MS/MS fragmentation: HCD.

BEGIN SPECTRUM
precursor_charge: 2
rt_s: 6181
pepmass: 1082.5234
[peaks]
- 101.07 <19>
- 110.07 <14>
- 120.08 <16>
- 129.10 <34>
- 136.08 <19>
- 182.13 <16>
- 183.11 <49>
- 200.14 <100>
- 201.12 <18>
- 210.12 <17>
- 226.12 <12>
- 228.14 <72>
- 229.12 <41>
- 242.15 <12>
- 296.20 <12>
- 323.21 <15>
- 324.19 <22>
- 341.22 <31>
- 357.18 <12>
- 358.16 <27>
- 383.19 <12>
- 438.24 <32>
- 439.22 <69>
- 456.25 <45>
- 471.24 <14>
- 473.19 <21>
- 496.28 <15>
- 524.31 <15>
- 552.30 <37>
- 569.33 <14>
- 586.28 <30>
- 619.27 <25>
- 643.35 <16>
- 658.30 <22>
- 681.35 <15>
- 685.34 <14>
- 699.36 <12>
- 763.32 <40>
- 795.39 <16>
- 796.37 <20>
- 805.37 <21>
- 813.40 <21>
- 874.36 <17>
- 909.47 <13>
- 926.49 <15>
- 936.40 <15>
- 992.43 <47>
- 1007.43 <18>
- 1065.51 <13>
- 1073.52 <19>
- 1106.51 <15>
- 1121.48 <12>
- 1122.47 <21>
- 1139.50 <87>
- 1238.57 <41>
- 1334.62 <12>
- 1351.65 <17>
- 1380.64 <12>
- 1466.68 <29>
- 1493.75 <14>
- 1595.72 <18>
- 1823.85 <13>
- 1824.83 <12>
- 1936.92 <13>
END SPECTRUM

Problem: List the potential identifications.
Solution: QVLDLEDLVFTQGSHFMAN
Confidence: very high

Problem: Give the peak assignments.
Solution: a1 101.07; immonium H 110.07; immonium F 120.08; a2 200.14; internal LD-CO 201.12; b2-H2O 210.12; b2 228.14; internal LD 229.12; b3-H2O 323.21; b3-NH3 324.19; b3 341.22; internal DLE 358.16; b4-H2O 438.24; b4-NH3 439.22; b4 456.25; internal LDLE 471.24; internal DLED 473.19; b5-NH3 552.30; b5 569.33; y5 619.27; b6-NH3 681.35; y7 763.32; b7-H2O 795.39; b7-NH3 796.37; b7 813.40; y8-NH3 874.36; b8 926.49; y9 992.43; precursor-H2O++ 1073.52; y10-H2O 1121.48; y10-NH3 1122.47; y10 1139.50; y11 1238.57; y12-NH3 1334.62; y12 1351.65; y13 1466.68; y14 1595.72; y16 1823.85; y17 1936.92

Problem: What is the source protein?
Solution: U5 small nuclear ribonucleoprotein 200 kDa helicase (SNRNP200, O75643), residues 407 to 425.

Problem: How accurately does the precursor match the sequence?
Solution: Error in ppm: +0.7 (calculated m/z 1082.5226).

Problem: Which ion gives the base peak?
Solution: The peak at m/z 200.14 is the ion a2, which here means the first 2 residues (QV), charge 1+, minus CO.

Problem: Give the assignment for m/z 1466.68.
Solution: m/z 1466.68 is y13: the last 13 residues (DLVFTQGSHFMAN), charge 1+.